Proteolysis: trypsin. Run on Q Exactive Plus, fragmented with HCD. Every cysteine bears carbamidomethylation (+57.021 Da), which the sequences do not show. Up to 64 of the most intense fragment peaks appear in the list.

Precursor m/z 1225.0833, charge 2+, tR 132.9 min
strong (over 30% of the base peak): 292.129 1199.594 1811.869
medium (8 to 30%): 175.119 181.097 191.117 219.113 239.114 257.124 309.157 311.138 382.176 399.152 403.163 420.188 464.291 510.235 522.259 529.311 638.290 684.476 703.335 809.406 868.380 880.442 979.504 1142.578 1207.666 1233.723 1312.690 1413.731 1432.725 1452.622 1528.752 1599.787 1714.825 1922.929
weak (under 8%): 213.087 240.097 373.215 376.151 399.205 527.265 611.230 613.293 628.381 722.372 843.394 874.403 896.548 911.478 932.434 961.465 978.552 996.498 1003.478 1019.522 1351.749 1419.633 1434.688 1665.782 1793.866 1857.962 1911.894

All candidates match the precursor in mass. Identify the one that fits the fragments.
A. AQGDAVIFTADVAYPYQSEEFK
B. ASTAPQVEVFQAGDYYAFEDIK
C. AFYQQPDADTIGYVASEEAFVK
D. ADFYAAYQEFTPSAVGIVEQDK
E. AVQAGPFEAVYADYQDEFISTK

AFYQQPDADTIGYVASEEAFVK, listed as C. In terms of matched b and y ions, the counts are 1 for A, 3 for B, 17 for C, 0 for D and 0 for E.

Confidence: 99%
Fragment assignments: 464.291 y4, 722.372 y6, 809.406 y7, 880.442 y8, 979.504 y9, 1142.578 y10, 1199.594 y11, 1312.690 y12, 1413.731 y13, 1528.752 y14, 1599.787 y15, 1714.825 y16, 1811.869 y17, 219.113 b2, 382.176 b3, 510.235 b4, 638.290 b5, 1793.866 y17-H2O, 961.465 y18-H2O++, 191.117 a2, 213.087 int PD, 257.124 int QQ, 292.129 int YQ, 311.138 int FY, 399.152 int PDAD, 420.188 int YQQ